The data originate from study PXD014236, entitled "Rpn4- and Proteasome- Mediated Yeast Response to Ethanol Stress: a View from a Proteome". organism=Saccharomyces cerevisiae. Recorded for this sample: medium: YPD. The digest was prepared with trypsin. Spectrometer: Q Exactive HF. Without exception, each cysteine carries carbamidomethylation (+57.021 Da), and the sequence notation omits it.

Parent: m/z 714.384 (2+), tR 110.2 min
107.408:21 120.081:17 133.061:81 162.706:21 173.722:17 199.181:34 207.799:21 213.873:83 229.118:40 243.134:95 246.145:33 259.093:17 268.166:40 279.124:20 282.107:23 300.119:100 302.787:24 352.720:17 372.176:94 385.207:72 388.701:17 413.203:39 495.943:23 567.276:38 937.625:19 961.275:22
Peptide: IEELPSDIATLLN
Posterior probability: 75%
Close rivals: anything else 25%
Fragment assignments: 133.061 y1, 229.118 y2-NH3, 243.134 b2, 246.145 y2, 282.107 PSD-H2O internal, 300.119 PSD internal, 372.176 b3, 413.203 LPSD internal